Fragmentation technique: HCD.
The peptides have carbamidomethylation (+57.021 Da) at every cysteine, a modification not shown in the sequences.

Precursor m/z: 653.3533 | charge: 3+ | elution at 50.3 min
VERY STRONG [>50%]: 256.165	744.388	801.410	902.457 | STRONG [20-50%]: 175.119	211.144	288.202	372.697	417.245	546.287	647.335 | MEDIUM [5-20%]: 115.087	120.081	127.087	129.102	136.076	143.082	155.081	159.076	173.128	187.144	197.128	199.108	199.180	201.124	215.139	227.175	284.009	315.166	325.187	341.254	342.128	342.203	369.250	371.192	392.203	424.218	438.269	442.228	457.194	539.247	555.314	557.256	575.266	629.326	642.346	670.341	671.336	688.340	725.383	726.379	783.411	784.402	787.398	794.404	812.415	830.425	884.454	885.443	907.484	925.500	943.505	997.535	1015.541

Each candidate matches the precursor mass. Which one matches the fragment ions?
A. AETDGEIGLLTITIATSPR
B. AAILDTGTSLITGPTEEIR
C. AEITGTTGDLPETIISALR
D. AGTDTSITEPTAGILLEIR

Choice B (AAILDTGTSLITGPTEEIR). How many b and y ions match? 1 for A, 16 for B, 2 for C and 3 for D.

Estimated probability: 0.99
Interpreted peaks: y(1) = 175.119, y(2) = 288.202, y(3) = 417.245, y(4) = 546.287, y(5) = 647.335, y(6) = 744.388, y(6)++ = 372.697, y(7) = 801.410, y(8) = 902.457, y(9) = 1015.541, b(2) = 143.082, b(3) = 256.165, b(4) = 369.250, b(7) = 642.346, b(9) = 830.425, b(10) = 943.505, y(5)-H2O = 629.326, y(5)-H2O++ = 315.166, y(6)-H2O = 726.379, y(7)-H2O++ = 392.203, y(8)-H2O = 884.454, y(9)-H2O = 997.535, b(8)-H2O = 725.383, b(9)-H2O = 812.415, b(10)-H2O = 925.500, a(2) = 115.087, a(4) = 341.254, internal-GP-CO = 127.087, internal-GP = 155.081, internal-TG = 159.076, internal-SL-CO = 173.128, internal-IT-CO = 187.144, internal-IT-H2O = 197.128, internal-PT = 199.108, internal-IL-CO = 199.180, internal-SL = 201.124, internal-IT = 215.139, internal-IL = 227.175, internal-ILD = 342.203, internal-PTEE = 457.194